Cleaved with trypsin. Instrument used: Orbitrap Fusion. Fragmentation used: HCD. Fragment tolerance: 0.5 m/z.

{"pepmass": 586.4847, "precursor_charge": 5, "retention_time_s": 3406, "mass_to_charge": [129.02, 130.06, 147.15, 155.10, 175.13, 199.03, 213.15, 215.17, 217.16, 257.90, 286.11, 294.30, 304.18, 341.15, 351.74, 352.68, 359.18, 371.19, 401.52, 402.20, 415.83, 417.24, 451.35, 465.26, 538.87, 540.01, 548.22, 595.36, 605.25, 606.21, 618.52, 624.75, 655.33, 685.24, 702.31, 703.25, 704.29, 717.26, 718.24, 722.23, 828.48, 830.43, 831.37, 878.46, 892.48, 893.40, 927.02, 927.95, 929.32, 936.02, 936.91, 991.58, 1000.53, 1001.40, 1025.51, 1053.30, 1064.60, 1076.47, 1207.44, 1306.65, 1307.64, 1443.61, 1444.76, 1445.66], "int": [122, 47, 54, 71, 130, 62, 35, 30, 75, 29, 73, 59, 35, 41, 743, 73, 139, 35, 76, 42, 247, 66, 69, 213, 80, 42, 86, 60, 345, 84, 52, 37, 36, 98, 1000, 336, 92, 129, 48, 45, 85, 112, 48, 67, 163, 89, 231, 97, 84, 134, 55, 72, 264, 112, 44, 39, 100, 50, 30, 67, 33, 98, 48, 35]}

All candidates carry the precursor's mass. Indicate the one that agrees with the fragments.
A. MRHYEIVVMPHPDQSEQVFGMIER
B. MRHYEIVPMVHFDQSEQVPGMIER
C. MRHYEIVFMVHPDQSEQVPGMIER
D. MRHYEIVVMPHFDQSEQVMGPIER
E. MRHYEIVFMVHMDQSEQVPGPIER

Selected: C, MRHYEIVFMVHPDQSEQVPGMIER.

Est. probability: 0.99
Ions assigned: 175.13 y1, 213.15 b3++, 286.11 y2-H2O, 304.18 y2, 351.74 y6++, 359.18 b5++, 415.83 b6++, 417.24 y3, 465.26 b7++ or y8++, 538.87 b8++, 548.22 y4, 605.25 y5, 606.21 y5 M+1, 685.24 y6-NH3, 702.31 y6, 703.25 y6 M+1, 717.26 b5, 718.24 b5 M+1, 722.23 b11++, 828.48 b13++, 830.43 b6, 831.37 b6 M+1, 892.48 b14++, 927.02 y16++ or b15-H2O++, 929.32 b7 or y8, 936.02 b15++, 1000.53 y17++ or b16++, 1064.60 b17++, 1076.47 b8, 1207.44 b9, 1306.65 b10, 1307.64 b10 M+1, 1443.61 b11, 1444.76 b11 M+1